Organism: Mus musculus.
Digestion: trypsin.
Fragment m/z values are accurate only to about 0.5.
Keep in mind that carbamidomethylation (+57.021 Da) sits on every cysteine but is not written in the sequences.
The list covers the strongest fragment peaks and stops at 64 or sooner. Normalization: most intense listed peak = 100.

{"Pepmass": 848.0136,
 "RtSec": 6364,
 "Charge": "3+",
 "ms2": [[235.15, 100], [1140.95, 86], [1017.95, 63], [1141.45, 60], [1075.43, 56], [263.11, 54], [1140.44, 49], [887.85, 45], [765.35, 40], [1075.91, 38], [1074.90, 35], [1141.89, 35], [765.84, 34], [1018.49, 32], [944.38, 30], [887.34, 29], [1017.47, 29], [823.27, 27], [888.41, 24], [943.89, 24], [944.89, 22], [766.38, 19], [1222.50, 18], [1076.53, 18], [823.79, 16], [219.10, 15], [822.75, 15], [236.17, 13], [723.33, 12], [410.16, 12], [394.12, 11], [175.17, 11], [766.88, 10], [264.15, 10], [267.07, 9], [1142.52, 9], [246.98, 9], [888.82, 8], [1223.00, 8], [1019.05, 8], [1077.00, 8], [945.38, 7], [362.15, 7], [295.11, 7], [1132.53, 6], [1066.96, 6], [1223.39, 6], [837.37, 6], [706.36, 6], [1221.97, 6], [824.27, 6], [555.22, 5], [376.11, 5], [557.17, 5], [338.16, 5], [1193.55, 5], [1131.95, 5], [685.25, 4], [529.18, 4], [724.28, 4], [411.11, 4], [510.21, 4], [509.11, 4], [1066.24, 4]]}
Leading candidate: VYMDFLEDCCSRENPAGCYR
Estimated confidence: 0.99
Close rivals: nothing close
Mods: only the fixed ones
Formula: C105H156N30O36S4
Calculated monoisotopic mass: 2541.0181 Da
Precursor mass error: +0.3 ppm
Explained intensity: 38%
From protein: Afamin (Afm, O89020)
Species: Mus musculus
Stretches of unproven order: C10-E13, P15-A16, G17-C18
Interpreted peaks:
* 175.17 = y1
* 338.16 = y2
* 555.22 = y4
* 723.33 = y6
* 362.15 = y6(2+)
* 837.37 = y7
* 685.25 = y11(2+)
* 765.35 = y12(2+)
* 823.27 = y13(2+)
* 887.34 = y14(2+)
* 944.38 = y15(2+)
* 1017.47 = y16(2+)
* 1074.90 = y17(2+)
* 1140.44 = y18(2+)
* 1221.97 = y19(2+)
* 263.11 = b2
* 394.12 = b3
* 509.11 = b4
* 706.36 = y6-NH3
* 376.11 = b3-H2O
* 235.15 = a2
* 724.28 = y6+i